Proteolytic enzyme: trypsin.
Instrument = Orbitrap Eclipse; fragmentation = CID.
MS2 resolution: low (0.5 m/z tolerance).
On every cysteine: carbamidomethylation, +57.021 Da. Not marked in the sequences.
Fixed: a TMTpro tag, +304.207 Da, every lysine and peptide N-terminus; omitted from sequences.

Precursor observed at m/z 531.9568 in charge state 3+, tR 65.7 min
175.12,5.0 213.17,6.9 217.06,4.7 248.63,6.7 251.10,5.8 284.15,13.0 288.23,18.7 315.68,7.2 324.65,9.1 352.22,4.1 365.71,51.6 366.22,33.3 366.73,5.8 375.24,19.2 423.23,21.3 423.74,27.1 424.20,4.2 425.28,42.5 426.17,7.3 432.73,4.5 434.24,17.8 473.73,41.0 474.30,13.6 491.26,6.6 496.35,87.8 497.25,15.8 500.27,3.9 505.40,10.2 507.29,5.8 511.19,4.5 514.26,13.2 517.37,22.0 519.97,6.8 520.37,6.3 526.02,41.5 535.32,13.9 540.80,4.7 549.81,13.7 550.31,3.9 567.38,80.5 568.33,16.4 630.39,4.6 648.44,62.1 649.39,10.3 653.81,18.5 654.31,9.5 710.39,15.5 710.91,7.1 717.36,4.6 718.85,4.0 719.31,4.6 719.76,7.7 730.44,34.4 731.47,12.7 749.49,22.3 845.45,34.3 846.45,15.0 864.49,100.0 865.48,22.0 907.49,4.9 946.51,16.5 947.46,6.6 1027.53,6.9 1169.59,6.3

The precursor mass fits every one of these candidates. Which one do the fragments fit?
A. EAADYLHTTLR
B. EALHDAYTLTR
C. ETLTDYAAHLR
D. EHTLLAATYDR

Which one? C, ETLTDYAAHLR.

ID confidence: confident, 99%
Interpreted peaks:
m/z 175.12: y1
m/z 213.17: y3++
m/z 248.63: y4++
m/z 284.15: y5++
m/z 288.23: y2
m/z 365.71: y6++
m/z 375.24: b4++
m/z 423.23: y7++
m/z 425.28: y3
m/z 426.17: y3 iso1
m/z 432.73: b5++
m/z 434.24: b1
m/z 473.73: y8++
m/z 496.35: y4
m/z 497.25: y4 iso1
m/z 505.40: b6-H2O++
m/z 507.29: a2
m/z 514.26: b6++
m/z 517.37: b2-H2O
m/z 526.02: precursor-H2O+++
m/z 535.32: b2
m/z 540.80: b7-H2O++
m/z 549.81: b7++
m/z 567.38: y5
m/z 568.33: y5 iso1
m/z 630.39: b3-H2O
m/z 648.44: b3
m/z 649.39: b3 iso1
m/z 653.81: b9++
m/z 710.39: b10++
m/z 730.44: y6
m/z 749.49: b4
m/z 845.45: y7
m/z 846.45: y7 iso1
m/z 864.49: b5
m/z 865.48: b5 iso1
m/z 946.51: y8
m/z 947.46: y8 iso1
m/z 1027.53: b6
m/z 1169.59: b8